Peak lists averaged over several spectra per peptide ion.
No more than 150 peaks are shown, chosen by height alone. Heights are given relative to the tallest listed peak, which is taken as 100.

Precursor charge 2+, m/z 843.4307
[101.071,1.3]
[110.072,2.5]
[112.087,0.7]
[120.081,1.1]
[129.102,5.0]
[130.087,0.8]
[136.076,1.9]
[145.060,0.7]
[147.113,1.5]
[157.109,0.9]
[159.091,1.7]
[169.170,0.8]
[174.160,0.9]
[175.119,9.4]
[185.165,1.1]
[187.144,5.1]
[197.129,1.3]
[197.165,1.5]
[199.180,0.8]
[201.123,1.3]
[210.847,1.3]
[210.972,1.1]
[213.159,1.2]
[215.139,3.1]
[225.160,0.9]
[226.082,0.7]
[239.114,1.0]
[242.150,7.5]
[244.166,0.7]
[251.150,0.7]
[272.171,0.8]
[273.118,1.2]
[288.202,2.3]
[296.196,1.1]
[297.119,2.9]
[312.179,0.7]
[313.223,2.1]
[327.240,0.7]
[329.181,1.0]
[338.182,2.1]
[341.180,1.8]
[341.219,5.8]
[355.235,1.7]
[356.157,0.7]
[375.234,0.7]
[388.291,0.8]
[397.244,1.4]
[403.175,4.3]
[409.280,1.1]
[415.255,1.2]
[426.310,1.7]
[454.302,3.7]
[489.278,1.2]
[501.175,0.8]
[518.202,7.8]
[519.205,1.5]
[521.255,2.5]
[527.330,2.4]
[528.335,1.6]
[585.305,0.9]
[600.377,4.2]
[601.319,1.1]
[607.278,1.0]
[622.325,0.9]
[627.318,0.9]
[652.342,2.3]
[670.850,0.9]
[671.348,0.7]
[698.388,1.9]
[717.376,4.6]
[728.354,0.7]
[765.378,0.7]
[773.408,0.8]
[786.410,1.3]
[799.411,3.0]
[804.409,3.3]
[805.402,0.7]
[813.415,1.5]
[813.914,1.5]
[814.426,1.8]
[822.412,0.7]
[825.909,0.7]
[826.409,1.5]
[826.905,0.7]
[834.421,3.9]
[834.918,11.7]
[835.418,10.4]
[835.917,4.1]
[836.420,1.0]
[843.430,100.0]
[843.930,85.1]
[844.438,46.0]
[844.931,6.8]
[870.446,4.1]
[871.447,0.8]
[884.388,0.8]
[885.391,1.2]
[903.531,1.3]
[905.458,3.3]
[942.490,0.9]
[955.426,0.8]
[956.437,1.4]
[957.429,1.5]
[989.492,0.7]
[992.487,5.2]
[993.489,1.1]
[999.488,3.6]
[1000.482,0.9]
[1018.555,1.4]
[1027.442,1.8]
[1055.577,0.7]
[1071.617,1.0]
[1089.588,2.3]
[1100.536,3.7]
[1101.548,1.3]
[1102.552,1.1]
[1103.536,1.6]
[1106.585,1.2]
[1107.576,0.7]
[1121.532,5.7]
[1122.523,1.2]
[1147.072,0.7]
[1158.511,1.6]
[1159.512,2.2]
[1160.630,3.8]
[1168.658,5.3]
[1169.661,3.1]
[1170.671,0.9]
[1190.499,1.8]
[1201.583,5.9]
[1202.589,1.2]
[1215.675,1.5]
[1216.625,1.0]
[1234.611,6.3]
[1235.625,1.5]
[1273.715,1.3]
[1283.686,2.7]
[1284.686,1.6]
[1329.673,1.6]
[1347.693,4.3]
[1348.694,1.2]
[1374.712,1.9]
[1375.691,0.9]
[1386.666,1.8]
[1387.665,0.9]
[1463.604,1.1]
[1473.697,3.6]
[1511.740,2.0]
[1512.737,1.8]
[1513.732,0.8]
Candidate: RMDDLLQGFVAQHR (0.90)
Molecular formula: C72H116N24O21S
Cleavages seen: 8 of 13
Protein: Pyrimidine/purine nucleotide 5'-monophosphate nucleosidase (ppnN, P0ADR8)
Matched peaks:
Q immonium 101.071
H immonium 110.072
R-NH3 immonium 112.087
F immonium 120.081
y1-H2O 157.109
y1 175.119
y2 312.179
internal-LLQ 355.235
b3 403.175
b4-NH3 501.175
b4 518.202
b4 isotope 519.205
y13++ 765.378
y7 814.426
prec-H2O++ 834.421
prec-NH3++ 834.918
prec-NH3++ isotope 835.418
prec-NH3++ 2nd isotope 835.917
prec-NH3++ 3rd isotope 836.420
prec++ 843.430
prec++ isotope 843.930
prec++ 2nd isotope 844.438
prec++ 3rd isotope 844.931
y8 942.490
y9 1055.577
y10 1168.658
y10 isotope 1169.661
y10 2nd isotope 1170.671
y11 1283.686
y11 isotope 1284.686
b13 1511.740
b13 isotope 1512.737
b13 2nd isotope 1513.732

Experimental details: Sample organism: Escherichia coli. The peptide ions were fragmented by HCD.